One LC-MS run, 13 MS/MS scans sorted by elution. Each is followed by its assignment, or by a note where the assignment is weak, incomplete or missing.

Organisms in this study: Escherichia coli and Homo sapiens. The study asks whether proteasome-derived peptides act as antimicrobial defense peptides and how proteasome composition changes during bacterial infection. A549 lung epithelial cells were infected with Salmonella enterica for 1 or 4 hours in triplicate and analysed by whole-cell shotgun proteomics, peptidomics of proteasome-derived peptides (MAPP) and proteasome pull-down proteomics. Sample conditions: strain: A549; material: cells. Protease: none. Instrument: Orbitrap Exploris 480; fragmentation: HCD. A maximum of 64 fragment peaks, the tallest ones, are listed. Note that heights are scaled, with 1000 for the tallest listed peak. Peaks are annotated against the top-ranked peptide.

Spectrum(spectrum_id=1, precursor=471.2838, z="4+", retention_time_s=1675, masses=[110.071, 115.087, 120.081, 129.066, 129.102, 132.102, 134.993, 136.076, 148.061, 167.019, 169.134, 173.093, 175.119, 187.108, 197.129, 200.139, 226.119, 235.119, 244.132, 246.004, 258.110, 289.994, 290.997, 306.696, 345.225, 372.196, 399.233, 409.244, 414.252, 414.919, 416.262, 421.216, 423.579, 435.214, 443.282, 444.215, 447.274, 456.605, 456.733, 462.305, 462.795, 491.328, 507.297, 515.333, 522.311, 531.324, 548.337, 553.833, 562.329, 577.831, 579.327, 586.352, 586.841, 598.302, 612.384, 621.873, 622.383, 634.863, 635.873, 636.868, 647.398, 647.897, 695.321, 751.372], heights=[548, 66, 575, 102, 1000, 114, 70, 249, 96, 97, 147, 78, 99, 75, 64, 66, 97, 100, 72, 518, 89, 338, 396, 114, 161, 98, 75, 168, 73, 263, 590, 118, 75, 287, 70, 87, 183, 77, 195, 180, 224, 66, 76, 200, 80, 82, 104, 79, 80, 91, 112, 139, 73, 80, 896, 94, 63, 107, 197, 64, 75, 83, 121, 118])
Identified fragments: 612.384 y(6), 416.262 y(4), 120.081 imm(F), 515.333 y(5), 635.873 b(10)^2, 345.225 y(3), 306.696 y(6)^2, 175.119 y(1), 577.831 b(9)-NH3^2, 522.311 b(8)^2, 456.605 b(11)^3, 399.233 y(4)-NH3
Peptide call: FNKIRKQQQVPVAGIR, 90%
Theoretical neutral mass: 1881.1061 Da
Error: +0.0 ppm
Matched intensity: 28%
Backbone bonds with an ion: 6 of 15
Taxon: Homo sapiens
Residues whose order the peaks leave open: F1-Q8, Q9-V10, G14-I15

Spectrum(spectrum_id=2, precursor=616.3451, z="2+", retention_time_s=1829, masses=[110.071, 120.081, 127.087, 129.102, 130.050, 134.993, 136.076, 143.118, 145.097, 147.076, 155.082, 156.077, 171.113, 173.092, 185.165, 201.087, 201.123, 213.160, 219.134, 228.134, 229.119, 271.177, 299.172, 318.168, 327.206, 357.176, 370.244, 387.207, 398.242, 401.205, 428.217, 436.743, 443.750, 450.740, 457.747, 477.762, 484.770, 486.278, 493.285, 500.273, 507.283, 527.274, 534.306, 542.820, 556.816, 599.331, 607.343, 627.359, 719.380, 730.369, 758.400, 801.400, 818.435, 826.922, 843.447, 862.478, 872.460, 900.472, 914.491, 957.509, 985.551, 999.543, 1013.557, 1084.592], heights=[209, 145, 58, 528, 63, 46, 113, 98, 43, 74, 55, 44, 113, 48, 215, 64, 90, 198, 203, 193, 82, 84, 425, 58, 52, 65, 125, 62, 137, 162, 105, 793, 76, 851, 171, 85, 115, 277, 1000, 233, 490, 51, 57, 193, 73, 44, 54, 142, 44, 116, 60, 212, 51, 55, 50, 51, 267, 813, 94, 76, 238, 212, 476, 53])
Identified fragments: 450.740 b(9)^2, 900.472 b(9), 507.283 b(10)^2, 1013.557 b(10), 801.400 b(8), 219.134 y(2), 401.205 b(8)^2, 627.359 b(6), 730.369 b(7), 171.113 b(2), 143.118 a(2), 201.123 y(2)-H2O, 556.816 b(11)^2, 357.176 b(7)-NH3^2, 387.207 CAVI internal, 607.343 precursor-H2O^2
Peptide call: AVRGKDCAVIVT, 95%
Theoretical neutral mass: 1230.6754 Da
Error: +0.2 ppm
Matched intensity: 35%
Backbone bonds with an ion: 7 of 11
Taxon: Homo sapiens
Residues whose order the peaks leave open: A1-V2, R3-D6

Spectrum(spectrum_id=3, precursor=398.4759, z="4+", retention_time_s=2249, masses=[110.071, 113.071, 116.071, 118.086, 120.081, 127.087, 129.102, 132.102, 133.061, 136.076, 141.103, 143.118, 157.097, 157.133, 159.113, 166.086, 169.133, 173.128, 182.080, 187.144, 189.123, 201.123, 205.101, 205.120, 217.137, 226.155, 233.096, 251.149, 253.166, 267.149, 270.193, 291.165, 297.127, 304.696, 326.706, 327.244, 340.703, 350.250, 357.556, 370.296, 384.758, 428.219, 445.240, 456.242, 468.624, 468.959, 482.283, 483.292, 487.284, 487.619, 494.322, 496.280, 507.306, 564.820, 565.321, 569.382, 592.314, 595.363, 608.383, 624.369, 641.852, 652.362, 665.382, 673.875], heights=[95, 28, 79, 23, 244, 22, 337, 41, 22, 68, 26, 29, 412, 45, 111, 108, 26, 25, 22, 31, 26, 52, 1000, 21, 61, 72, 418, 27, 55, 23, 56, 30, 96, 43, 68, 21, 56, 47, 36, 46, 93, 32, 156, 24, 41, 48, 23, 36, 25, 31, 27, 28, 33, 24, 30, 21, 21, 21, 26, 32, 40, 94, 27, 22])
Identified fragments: 120.081 imm(F), 445.240 y(4), 166.086 y(3)-NH3^2, 110.071 imm(H), 217.137 a(2), 428.219 y(4)-NH3, 487.619 y(12)^3 13C, 565.321 b(9)-NH3^2, 487.284 y(12)^3, 564.820 b(9)-H2O^2, 673.875 y(11)^2, 133.061 y(1), 592.314 y(5)
Peptide call: MLTKKLHFFPKSN, 50%

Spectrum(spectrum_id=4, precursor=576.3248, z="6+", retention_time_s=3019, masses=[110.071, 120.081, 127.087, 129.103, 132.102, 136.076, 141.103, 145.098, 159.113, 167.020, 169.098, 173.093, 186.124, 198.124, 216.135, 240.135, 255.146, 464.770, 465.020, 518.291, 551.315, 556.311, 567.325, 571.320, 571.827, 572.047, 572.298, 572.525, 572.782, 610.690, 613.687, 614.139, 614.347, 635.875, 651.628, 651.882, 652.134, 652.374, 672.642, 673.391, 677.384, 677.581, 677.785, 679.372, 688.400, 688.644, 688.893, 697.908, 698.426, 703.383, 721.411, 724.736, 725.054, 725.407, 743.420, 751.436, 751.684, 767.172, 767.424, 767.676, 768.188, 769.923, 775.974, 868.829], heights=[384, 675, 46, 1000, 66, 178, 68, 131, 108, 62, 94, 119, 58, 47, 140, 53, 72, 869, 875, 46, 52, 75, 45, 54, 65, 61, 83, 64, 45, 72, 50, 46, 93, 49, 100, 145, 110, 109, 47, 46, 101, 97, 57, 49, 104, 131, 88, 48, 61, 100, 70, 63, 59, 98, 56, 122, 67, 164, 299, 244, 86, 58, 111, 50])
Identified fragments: none
Peptide call: none found

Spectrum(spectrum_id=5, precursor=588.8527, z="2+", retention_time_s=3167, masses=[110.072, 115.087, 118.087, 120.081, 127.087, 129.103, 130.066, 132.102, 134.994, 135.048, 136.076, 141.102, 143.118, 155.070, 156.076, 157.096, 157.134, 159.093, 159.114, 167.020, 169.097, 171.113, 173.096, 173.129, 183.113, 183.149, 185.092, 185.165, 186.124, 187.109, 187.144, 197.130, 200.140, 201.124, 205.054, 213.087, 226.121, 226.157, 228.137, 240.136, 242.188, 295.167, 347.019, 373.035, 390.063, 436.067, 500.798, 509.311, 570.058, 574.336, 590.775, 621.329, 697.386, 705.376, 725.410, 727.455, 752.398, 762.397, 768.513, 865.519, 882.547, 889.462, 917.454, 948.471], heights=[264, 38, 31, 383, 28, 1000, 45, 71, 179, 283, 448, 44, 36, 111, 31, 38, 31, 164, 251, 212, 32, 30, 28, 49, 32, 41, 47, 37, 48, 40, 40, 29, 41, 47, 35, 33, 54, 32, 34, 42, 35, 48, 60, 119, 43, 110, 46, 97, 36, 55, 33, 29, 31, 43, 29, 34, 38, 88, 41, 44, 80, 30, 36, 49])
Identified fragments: none
Peptide call: unassigned

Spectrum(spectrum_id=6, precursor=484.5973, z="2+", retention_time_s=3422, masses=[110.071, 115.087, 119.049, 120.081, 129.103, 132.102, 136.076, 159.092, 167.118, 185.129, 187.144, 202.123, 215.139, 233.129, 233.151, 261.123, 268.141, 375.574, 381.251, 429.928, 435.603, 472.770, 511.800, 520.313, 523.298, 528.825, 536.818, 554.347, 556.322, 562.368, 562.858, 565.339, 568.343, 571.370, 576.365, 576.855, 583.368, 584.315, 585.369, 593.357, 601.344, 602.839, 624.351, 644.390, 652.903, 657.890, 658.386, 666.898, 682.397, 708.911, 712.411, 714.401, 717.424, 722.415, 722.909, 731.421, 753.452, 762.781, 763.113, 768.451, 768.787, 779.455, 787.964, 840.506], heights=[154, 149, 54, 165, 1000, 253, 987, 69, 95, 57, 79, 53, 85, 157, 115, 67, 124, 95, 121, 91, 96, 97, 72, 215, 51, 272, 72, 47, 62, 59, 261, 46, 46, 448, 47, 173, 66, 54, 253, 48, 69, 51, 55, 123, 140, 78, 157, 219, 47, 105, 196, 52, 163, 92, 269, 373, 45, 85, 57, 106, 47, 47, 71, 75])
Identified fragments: none
Peptide call: no confident match

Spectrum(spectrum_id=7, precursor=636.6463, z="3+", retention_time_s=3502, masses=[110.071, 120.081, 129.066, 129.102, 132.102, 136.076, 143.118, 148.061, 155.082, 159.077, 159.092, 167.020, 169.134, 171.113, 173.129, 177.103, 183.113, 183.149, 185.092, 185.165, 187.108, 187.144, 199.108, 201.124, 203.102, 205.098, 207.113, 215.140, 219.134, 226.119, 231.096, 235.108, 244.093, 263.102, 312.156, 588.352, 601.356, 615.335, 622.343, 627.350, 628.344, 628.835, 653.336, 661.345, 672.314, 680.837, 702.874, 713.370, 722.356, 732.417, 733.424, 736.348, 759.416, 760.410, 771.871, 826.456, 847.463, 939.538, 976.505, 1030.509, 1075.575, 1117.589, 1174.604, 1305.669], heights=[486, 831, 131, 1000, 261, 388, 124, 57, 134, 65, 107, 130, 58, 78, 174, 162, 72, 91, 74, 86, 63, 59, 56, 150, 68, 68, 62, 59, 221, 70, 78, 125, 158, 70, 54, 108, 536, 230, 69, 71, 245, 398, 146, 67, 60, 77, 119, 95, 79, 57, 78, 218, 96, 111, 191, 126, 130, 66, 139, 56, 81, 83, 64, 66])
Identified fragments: 120.081 imm(F), 110.071 imm(H), 132.102 y(1), 219.134 y(2), 736.348 b(13)^2, 771.871 b(14)^2, 177.103 a(2), 201.124 y(2)-H2O, 205.098 b(2), 672.314 b(12)^2
Peptide call: GFETDLRTHTQGQAFSL, 90%
Theoretical neutral mass: 1906.9173 Da
Error: -0.1 ppm
Matched intensity: 27%
Backbone bonds with an ion: 6 of 16
Taxon: Homo sapiens
Residues whose order the peaks leave open: G1-F2, E3-G12

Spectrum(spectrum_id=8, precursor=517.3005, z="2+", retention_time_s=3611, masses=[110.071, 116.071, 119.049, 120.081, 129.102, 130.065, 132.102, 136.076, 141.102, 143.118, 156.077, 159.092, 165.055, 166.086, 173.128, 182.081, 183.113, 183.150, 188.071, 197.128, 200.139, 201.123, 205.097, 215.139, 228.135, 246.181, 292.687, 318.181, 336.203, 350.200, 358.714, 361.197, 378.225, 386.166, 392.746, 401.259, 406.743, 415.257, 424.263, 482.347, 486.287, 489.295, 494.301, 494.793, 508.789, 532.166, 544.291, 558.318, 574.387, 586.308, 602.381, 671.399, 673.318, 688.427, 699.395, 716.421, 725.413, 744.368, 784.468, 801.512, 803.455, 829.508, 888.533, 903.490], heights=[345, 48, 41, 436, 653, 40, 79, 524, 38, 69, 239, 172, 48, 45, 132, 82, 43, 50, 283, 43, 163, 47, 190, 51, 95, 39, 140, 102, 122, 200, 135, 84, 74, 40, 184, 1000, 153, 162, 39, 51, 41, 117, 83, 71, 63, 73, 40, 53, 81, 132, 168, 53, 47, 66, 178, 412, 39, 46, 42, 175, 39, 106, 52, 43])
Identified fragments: 120.081 imm(F), 716.421 b(6), 350.200 b(6)-NH3^2, 205.097 y(1), 699.395 b(6)-NH3, 801.512 a(7), 159.092 imm(W), 602.381 b(5), 415.257 b(7)^2, 406.743 b(7)-NH3^2, 292.687 b(5)-H2O^2, 358.714 b(6)^2, 489.295 b(4), 829.508 b(7), 318.181 y(2), 361.197 b(3), 574.387 a(5), 688.427 a(6), 508.789 precursor-NH3^2, 803.455 y(6)-NH3
Peptide call: RGFKLNIW, 80%

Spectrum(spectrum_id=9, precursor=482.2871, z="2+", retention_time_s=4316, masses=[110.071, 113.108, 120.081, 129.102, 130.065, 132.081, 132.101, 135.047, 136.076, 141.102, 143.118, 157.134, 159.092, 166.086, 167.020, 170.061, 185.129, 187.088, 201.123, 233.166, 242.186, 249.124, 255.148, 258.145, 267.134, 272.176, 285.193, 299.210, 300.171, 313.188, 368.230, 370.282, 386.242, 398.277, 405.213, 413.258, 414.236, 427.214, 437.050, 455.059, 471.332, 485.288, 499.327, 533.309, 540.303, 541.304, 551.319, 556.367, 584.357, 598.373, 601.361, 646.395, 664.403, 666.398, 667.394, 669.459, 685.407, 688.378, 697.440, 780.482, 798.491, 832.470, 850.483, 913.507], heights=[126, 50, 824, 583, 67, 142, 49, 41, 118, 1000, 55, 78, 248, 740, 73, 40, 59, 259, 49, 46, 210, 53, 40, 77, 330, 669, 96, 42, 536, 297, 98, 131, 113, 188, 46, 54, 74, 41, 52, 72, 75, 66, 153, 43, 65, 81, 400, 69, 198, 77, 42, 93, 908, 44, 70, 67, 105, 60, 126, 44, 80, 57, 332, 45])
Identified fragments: 664.403 y(6), 120.081 imm(F), 166.086 y(1), 272.176 a(2), 300.171 b(2), 551.319 y(5), 850.483 y(7), 267.134 y(2), 159.092 imm(W), 242.186 LK internal, 398.277 LKGV internal, 697.440 b(6), 386.242 KGVT internal, 285.193 KGV internal, 646.395 y(6)-H2O, 798.491 b(7), 598.373 b(5), 258.145 GVT internal, 485.288 WLKG internal, 832.470 y(7)-H2O, 413.258 b(3), 249.124 y(2)-H2O, 201.123 VT internal, 405.213 y(4)-H2O, 780.482 b(7)-H2O, 533.309 y(5)-H2O, 299.210 LKG internal
Peptide call: LWLKGVTF, 95%
Theoretical neutral mass: 962.5589 Da
Error: +0.7 ppm
Matched intensity: 58%
Backbone bonds with an ion: 6 of 7
Taxon: Homo sapiens
Residues whose order the peaks leave open: K4-G5

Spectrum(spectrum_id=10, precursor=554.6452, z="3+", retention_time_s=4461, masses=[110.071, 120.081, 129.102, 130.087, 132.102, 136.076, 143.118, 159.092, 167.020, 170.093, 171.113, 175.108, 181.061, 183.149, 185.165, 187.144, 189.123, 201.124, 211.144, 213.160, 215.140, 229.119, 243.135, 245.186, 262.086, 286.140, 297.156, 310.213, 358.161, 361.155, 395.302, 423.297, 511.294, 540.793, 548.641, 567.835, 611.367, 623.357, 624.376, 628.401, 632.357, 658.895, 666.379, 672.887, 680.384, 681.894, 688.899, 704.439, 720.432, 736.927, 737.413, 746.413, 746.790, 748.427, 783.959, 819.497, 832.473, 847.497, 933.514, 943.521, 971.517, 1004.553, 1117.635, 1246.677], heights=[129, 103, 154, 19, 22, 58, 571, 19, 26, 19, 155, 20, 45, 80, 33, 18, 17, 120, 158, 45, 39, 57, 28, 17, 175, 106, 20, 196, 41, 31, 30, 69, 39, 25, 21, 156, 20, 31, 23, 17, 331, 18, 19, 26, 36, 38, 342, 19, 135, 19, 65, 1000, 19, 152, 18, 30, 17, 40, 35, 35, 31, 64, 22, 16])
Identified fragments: 746.413 y(12)^2, 143.118 a(2), 688.899 y(11)^2, 632.357 y(10)^2, 567.835 y(9)^2, 171.113 b(2), 201.124 LD-CO internal, 286.140 b(3), 737.413 y(12)-H2O^2, 1004.553 y(8)-NH3, 136.076 imm(Y), 229.119 LD internal, 358.161 DIE internal, 511.294 y(8)^2, 680.384 y(11)-NH3^2, 933.514 y(7)-NH3, 623.357 y(10)-H2O^2, 243.135 y(2)-H2O, 1117.635 y(9)-NH3, 548.641 precursor-H2O^3, 832.473 y(6)-NH3, 1246.677 y(10)-NH3
Peptide call: GLDIEIATYRRLLE, 90%
Theoretical neutral mass: 1660.9148 Da
Error: -0.6 ppm
Matched intensity: 60%
Backbone bonds with an ion: 5 of 13
Residues whose order the peaks leave open: G1-L2, A7-E14

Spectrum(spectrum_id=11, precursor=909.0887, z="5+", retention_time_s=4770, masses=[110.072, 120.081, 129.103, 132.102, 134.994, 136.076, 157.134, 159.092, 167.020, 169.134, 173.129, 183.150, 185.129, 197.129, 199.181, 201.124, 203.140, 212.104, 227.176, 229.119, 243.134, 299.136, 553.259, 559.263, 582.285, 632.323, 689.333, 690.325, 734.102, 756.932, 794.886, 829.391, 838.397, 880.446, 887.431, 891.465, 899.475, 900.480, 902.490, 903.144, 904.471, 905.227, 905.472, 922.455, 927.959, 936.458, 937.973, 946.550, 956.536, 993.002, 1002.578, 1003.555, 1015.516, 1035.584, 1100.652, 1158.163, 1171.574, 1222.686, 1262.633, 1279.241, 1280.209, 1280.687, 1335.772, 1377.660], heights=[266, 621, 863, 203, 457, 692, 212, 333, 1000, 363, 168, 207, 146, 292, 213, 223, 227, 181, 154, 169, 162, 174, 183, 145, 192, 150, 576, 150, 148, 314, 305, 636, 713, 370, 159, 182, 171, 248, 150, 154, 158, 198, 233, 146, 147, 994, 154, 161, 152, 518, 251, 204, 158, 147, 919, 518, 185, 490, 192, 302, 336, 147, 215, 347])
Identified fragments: none
Peptide call: none found

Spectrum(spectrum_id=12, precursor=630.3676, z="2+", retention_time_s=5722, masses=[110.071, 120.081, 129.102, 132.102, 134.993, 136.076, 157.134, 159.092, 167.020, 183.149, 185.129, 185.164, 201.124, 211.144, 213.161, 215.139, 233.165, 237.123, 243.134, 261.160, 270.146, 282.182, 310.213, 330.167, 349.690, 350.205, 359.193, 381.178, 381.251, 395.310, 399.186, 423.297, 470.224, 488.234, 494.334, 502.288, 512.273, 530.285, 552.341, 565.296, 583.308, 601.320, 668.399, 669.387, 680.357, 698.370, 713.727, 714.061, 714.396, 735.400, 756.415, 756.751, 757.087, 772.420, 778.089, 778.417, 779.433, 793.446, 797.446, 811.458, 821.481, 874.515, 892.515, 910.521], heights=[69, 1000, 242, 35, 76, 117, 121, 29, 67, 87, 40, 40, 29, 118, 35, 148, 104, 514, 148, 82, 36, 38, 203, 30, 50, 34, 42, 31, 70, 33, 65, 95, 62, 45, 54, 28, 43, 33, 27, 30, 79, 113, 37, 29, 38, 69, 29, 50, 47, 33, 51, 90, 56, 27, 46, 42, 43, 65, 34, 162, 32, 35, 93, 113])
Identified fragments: 120.081 imm(F), 237.123 y(2), 310.213 PIV internal, 811.458 b(8), 215.139 a(2), 243.134 b(2), 157.134 IA-CO internal, 211.144 PI internal, 601.320 b(6), 910.521 b(9), 233.165 IF-CO internal, 423.297 PIVI internal, 892.515 b(9)-H2O, 183.149 PI-CO internal, 261.160 IF internal, 583.308 b(6)-H2O, 381.251 APIV internal, 698.370 b(7), 399.186 b(4)-H2O, 793.446 b(8)-H2O, 512.273 b(5)-H2O, 359.193 SSIA internal, 185.129 IA internal, 185.164 IV-CO internal, 282.182 IAP internal, 680.357 b(7)-H2O, 213.161 IV internal, 350.205 y(3), 530.285 b(5), 330.167 b(3), 201.124 SI internal, 502.288 a(5)
Peptide call: LESSIAPIVIFA, 98%
Theoretical neutral mass: 1258.7173 Da
Error: +2.7 ppm
Matched intensity: 70%
Backbone bonds with an ion: 8 of 11
Taxon: Homo sapiens
Residues whose order the peaks leave open: L1-E2, S4-I5, F11-A12

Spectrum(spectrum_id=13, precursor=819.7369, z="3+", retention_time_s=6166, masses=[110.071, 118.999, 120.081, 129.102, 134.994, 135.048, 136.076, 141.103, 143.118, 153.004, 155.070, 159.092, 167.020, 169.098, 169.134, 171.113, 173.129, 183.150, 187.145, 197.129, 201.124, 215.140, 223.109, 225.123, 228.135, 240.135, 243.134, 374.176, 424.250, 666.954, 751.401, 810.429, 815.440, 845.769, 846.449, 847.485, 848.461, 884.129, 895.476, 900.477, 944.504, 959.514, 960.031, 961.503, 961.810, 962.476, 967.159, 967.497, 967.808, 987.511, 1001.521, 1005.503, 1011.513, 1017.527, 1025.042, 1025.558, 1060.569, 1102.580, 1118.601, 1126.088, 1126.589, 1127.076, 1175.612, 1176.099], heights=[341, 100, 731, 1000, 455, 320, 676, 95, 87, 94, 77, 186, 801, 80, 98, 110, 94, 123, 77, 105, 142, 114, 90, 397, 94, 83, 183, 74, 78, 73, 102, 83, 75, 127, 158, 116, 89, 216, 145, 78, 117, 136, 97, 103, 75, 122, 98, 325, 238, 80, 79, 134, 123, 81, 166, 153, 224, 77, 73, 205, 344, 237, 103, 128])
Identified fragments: none
Peptide call: none found